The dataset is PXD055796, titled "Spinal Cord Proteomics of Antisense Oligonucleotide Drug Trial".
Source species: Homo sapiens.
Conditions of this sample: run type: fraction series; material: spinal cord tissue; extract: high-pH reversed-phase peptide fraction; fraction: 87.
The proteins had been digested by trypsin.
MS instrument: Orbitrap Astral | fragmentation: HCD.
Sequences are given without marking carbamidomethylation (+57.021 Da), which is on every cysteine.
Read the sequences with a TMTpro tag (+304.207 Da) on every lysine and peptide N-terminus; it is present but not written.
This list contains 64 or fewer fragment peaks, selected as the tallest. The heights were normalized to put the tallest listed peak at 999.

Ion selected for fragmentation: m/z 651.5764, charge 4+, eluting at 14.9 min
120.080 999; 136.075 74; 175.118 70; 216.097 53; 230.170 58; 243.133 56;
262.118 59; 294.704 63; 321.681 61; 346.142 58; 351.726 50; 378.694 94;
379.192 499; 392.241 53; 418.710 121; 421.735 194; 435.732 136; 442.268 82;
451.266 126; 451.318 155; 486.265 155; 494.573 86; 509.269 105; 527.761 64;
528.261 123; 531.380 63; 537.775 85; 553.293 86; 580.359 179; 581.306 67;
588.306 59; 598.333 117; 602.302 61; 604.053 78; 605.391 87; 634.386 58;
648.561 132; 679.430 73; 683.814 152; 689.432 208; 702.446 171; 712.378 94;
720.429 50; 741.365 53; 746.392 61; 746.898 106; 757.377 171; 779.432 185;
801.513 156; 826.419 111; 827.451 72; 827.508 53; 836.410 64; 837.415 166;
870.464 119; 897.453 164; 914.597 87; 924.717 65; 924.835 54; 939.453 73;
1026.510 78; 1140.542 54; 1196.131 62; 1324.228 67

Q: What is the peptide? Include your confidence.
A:
- HAEDIFGELFNEANNFYIR (high, 99%)

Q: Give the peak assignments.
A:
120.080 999 imm. F; 136.075 74 imm. Y; 175.118 70 y1; 216.097 53 ?; 230.170 58 ?; 243.133 56 internal-EL;
262.118 59 internal-FN; 294.704 63 ?; 321.681 61 b3^2+; 346.142 58 ?; 351.726 50 ?; 378.694 94 ?;
379.192 499 b4^2+; 392.241 53 ?; 418.710 121 ?; 421.735 194 ?; 435.732 136 b5^2+; 442.268 82 b1;
451.266 126 y3; 451.318 155 ?; 486.265 155 ?; 494.573 86 ?; 509.269 105 b6^2+; 527.761 64 ?;
528.261 123 ?; 531.380 63 ?; 537.775 85 b7^2+; 553.293 86 ?; 580.359 179 ?; 581.306 67 y4-NH3;
588.306 59 ?; 598.333 117 y4; 602.302 61 b8^2+; 604.053 78 ?; 605.391 87 ?; 634.386 58 ?;
648.561 132 ?; 679.430 73 ?; 683.814 152 ?; 689.432 208 ?; 702.446 171 ?; 712.378 94 y5;
720.429 50 ?; 741.365 53 ?; 746.392 61 ?; 746.898 106 ?; 757.377 171 b4; 779.432 185 ?;
801.513 156 ?; 826.419 111 y6; 827.451 72 ?; 827.508 53 ?; 836.410 64 ?; 837.415 166 ?;
870.464 119 b5; 897.453 164 y7; 914.597 87 ?; 924.717 65 ?; 924.835 54 ?; 939.453 73 ?;
1026.510 78 y8; 1140.542 54 y9; 1196.131 62 ?; 1324.228 67 ?

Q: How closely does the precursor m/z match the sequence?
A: Calculated m/z: 651.5767; error: -0.5 ppm.

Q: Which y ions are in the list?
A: y1, y3, y4, y5, y6, y7, y8 and y9.